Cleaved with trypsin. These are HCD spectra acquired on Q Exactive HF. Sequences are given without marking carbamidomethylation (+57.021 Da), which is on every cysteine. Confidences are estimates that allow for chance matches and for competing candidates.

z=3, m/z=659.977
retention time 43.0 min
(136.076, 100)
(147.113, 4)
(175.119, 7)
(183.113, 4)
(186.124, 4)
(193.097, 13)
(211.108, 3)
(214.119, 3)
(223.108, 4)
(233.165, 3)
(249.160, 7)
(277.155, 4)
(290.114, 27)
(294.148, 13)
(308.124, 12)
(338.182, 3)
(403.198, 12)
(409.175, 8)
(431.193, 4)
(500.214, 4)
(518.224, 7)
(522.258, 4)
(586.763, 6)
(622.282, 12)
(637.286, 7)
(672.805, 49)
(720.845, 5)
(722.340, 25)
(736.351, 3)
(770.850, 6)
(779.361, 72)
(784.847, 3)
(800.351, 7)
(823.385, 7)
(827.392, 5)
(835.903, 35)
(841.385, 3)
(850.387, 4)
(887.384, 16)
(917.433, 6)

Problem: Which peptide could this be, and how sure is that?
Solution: GSYLNVTAGTMEEMYRR
Confidence in the match: high

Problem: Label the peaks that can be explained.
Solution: 136.076 = imm(Y); 175.119 = y1; 186.124 = int NV-28; 214.119 = int NV; 249.160 = int YL-28; 277.155 = int YL; 290.114 = b3-18; 308.124 = b3; 403.198 = b4-18; 518.224 = b5-17; 586.763 = y9^2; 622.282 = y10^2; 672.805 = y11^2; 722.340 = y12^2; 736.351 = y5-18; 770.850 = y13-17^2; 779.361 = y13^2; 827.392 = y14-17^2; 835.903 = y14^2; 917.433 = y15^2

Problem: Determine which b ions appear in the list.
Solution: b3.